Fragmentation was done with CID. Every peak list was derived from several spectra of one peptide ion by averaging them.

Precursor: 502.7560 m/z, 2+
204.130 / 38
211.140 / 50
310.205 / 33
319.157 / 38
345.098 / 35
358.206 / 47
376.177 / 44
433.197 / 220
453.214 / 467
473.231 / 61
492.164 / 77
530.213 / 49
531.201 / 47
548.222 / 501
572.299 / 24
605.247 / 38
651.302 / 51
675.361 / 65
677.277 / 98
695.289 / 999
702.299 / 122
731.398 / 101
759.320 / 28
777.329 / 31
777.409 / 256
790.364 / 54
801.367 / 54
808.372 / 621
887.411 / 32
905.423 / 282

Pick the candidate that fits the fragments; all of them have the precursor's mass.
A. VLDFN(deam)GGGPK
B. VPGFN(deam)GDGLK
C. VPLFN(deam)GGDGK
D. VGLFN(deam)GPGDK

The answer is C, VPLFN(deam)GGDGK.

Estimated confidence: 0.99
Fragment matches: {"204.13": "y(2)", "319.16": "y(3)", "376.18": "y(4)", "433.20": "y(5)", "548.22": "y(6)", "695.29": "y(7)", "808.37": "y(8)", "905.42": "y(9)", "453.21": "y(9)^2+", "310.21": "b(3)", "572.30": "b(5)", "801.37": "b(8)", "530.21": "y(6)-H2O", "531.20": "y(6)-NH3", "677.28": "y(7)-H2O", "790.36": "y(8)-H2O", "887.41": "y(9)-H2O", "211.14": "internal PL", "345.10": "internal N(deam)GGD", "358.21": "internal PLF", "473.23": "internal PLFN(deam)"}